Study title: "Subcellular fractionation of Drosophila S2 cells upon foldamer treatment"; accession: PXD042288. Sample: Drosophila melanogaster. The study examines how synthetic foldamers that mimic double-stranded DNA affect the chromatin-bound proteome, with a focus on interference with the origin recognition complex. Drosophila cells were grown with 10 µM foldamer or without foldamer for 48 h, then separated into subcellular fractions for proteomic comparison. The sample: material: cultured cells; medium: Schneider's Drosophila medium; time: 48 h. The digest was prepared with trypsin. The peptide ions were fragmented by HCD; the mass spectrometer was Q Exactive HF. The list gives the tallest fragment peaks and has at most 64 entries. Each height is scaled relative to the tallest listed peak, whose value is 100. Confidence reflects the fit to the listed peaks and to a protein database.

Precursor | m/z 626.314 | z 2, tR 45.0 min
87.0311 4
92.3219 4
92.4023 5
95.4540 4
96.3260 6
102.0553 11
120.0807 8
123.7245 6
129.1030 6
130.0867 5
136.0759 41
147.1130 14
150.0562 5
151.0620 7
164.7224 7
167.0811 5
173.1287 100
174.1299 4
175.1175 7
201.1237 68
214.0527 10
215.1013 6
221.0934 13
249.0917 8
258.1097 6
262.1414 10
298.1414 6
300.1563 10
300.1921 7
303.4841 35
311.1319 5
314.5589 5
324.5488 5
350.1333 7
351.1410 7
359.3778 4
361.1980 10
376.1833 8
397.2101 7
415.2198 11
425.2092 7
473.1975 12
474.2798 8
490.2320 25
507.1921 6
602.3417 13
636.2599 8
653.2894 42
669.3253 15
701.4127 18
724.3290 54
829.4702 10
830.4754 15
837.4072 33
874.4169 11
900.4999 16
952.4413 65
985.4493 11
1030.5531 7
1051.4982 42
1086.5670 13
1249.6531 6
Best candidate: SLVDLAYNNDK (99%)
PTMs: none; Molecular formula: C54H86N14O20; Monoisotopic mass: 1250.6143 Da; Cleavages seen: 9 of 10; Protein: LD23875p (Dmel\CG10565, Q9VP77); Organism: Drosophila melanogaster; Order not fixed by the main ion series: S1-L2
Assignments:
87.0311 4 n/a
92.3219 4 n/a
92.4023 5 n/a
95.4540 4 n/a
96.3260 6 n/a
102.0553 11 n/a
120.0807 8 n/a
123.7245 6 n/a
129.1030 6 y1-H2O
130.0867 5 y1-NH3
136.0759 41 immonium Y
147.1130 14 y1
150.0562 5 n/a
151.0620 7 n/a
164.7224 7 n/a
167.0811 5 n/a
173.1287 100 a2
174.1299 4 a2 iso1
175.1175 7 n/a
201.1237 68 b2
214.0527 10 n/a
215.1013 6 internal VD
221.0934 13 n/a
249.0917 8 n/a
258.1097 6 n/a
262.1414 10 y2
298.1414 6 n/a
300.1563 10 internal DLA
300.1921 7 b3
303.4841 35 n/a
311.1319 5 n/a
314.5589 5 n/a
324.5488 5 n/a
350.1333 7 n/a
351.1410 7 n/a
359.3778 4 n/a
361.1980 10 n/a
376.1833 8 y3
397.2101 7 b4-H2O
415.2198 11 b4
425.2092 7 n/a
473.1975 12 y4-NH3
474.2798 8 n/a
490.2320 25 y4
507.1921 6 n/a
602.3417 13 n/a
636.2599 8 y5-NH3
653.2894 42 y5
669.3253 15 n/a
701.4127 18 n/a
724.3290 54 y6
829.4702 10 n/a
830.4754 15 n/a
837.4072 33 y7
874.4169 11 n/a
900.4999 16 n/a
952.4413 65 y8
985.4493 11 n/a
1030.5531 7 n/a
1051.4982 42 y9
1086.5670 13 n/a
1249.6531 6 n/a
Another precursor seems to contribute: YGEAQVQIWR (2+, m/z 625.32): y1 at 175.1175, b2 at 221.0934, b3 at 350.1333, y2 at 361.1980, y3 at 474.2798, y4 at 602.3417, y5 at 701.4127, y6 at 829.4702, y9 at 1086.5670